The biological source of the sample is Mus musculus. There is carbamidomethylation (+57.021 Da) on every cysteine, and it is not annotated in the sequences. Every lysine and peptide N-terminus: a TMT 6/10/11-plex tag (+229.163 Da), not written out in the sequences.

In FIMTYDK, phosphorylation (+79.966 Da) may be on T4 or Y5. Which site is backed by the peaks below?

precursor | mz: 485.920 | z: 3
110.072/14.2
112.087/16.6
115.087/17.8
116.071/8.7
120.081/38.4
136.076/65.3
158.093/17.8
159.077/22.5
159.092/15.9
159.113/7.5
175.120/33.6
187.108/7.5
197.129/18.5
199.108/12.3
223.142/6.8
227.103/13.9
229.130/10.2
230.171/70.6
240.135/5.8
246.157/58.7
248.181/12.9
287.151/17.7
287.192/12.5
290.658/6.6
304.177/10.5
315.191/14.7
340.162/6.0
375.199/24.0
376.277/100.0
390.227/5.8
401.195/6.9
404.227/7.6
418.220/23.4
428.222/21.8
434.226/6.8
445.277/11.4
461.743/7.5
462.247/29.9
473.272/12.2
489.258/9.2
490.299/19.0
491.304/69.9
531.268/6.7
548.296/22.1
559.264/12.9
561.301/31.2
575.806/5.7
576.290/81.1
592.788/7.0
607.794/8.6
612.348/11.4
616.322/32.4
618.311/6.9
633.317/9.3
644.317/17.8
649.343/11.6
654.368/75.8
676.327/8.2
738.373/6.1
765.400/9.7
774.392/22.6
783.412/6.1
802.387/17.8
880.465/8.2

Modification site T4, peptide FIMT(ph)YDK. Placement on T4 fits y3 at 654.368 and b4 at 802.387; placement on Y5 does not.

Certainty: 0.85
Identified fragments: 376.277 y1; 491.304 y2; 246.157 y2 2+; 654.368 y3; 802.387 b4; 774.392 a4; 120.081 immonium F; 136.076 immonium Y; 230.171 cleaved tag